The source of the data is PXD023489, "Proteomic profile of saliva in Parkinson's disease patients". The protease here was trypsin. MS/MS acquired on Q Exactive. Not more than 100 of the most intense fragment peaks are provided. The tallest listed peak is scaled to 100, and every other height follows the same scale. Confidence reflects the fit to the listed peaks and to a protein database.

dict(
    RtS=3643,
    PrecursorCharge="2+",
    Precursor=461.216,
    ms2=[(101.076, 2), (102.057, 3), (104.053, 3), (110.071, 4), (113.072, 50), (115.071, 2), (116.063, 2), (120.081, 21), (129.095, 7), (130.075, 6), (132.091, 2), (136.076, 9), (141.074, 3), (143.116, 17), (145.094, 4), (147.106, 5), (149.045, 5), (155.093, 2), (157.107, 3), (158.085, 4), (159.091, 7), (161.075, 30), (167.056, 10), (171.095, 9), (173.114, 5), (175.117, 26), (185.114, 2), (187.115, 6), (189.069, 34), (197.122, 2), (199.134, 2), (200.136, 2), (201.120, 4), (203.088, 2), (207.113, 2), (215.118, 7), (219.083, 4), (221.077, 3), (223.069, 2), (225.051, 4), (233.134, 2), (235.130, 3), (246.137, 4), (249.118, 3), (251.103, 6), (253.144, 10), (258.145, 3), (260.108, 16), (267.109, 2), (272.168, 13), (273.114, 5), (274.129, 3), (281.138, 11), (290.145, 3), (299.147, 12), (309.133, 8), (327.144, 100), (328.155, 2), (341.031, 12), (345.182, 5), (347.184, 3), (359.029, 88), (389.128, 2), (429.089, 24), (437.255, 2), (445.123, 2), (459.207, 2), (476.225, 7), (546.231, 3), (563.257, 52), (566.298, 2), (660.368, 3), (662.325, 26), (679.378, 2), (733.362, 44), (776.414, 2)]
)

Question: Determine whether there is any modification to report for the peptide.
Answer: The answer is no.

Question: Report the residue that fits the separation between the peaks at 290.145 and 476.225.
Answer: The gap amounts to 186.080; the matching residue is tryptophan (W) at residue mass 186.079.

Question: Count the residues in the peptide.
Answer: Peptide length = 8 residues.

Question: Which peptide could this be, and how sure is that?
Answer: GMAVSWDR - 0.99

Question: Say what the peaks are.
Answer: 175.117 -> y1, 290.145 -> y2, 476.225 -> y3, 563.257 -> y4, 662.325 -> y5, 733.362 -> y6, 189.069 -> b2, 260.108 -> b3, 157.107 -> y1-H2O, 546.231 -> y4-NH3, 161.075 -> a2, 258.145 -> int AVS, 104.053 -> immonium M, 159.091 -> immonium W

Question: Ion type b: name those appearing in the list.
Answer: b2 and b3.